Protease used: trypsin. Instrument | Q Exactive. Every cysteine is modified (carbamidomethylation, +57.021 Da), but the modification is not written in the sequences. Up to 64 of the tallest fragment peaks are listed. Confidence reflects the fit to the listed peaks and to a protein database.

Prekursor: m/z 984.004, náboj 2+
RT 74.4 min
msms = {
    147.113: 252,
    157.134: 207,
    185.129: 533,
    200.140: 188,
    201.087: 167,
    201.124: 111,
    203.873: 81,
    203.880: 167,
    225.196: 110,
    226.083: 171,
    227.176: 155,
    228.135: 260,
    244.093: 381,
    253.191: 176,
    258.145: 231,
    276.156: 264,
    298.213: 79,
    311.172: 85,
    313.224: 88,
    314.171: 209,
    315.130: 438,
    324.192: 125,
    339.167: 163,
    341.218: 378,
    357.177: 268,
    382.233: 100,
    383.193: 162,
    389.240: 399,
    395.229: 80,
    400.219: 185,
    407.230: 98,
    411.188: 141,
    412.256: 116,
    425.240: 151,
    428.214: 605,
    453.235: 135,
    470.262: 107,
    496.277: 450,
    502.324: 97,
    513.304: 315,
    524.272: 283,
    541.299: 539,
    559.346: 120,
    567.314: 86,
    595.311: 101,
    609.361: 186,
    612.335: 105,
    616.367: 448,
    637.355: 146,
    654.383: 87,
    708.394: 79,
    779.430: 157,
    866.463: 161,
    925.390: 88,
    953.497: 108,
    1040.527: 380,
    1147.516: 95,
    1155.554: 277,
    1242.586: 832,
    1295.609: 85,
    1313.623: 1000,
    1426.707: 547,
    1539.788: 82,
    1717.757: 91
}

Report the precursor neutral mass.
(m/z − 1.00728) × 2 = 1965.993 Da.

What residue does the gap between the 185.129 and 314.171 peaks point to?
A difference of 129.042 is observed; it matches glutamate (E), residue mass 129.043.

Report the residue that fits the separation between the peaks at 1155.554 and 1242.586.
The observed gap, 87.032, agrees with the residue mass of serine (S), 87.032.

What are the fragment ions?
147.11,y1+
276.16,y2+
389.24,y3+
502.32,y4+
559.35,y5+
616.37,y6+
779.43,y7+
866.46,y8+
953.50,y9+
1040.53,y10+
1155.55,y11+
1242.59,y12+
1313.62,y13+
1426.71,y14+
1539.79,y15+
185.13,b2+
314.17,b3+
428.21,b4+
541.30,b5+
654.38,b6+
258.15,y2-H2O+
1295.61,y13-H2O+
411.19,b4-NH3+
524.27,b5-NH3+
637.36,b6-NH3+
708.39,b7-NH3+
157.13,a2+
400.22,a4+
513.30,a5+
200.14,NL-CO internal
201.09,AE internal
226.08,EN-H2O internal
227.18,LL internal
228.14,NL internal
244.09,EN internal
298.21,LLA internal
315.13,AEN internal
339.17,ENL-H2O internal
341.22,NLL internal
357.18,ENL internal
412.26,NLLA internal
470.26,ENLL internal

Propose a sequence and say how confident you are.
LAENLLASDSSSYGGIIEK
Certainty: 0.99

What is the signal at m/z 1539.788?
Ion: y15+. m/z: 1539.788. Corresponds to the last 15 residues (LLASDSSSYGGIIEK), charge 1+.